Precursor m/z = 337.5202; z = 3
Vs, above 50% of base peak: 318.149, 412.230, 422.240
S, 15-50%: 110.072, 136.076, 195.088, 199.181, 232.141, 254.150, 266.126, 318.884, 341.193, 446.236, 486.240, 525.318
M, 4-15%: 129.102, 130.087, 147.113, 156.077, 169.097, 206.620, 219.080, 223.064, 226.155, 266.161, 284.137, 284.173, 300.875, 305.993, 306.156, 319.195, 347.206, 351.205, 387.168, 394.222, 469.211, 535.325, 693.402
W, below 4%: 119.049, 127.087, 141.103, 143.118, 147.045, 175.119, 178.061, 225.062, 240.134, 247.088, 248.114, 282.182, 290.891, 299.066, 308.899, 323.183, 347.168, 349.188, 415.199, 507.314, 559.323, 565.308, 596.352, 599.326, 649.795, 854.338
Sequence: M[Oxidation]AVPALAGHK (secure, 99%)
Calculated monoisotopic mass: 1009.5379 Da | Precursor error: +0.9 ppm | From protein: Epidermal growth factor-like protein 6 (EGFL6, Q8IUX8) | Protein's organism: Homo sapiens
Annotation:
- y1, 147.113
- y2, 284.173
- y3, 341.193
- y4, 412.230
- y4^2, 206.620
- y5, 525.318
- y6, 596.352
- y7, 693.402
- y7^2, 347.206
- b2, 219.080
- b3, 318.149
- b4, 415.199
- b5, 486.240
- b6, 599.326
- y1-18, 129.102
- y1-17, 130.087
- y2-18, 266.161
- y3-18, 323.183
- y4-18, 394.222
- b3-64, 254.150
- b4-64, 351.205
- b5-64, 422.240
- b6-64, 535.325
- internal PA-28, 141.103
- internal PA, 169.097
- internal GH, 195.088
- internal AGH, 266.126
- internal PAL, 282.182
- immonium H, 110.072

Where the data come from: The origin of the sample is Homo sapiens. MS2 fragmentation method: HCD.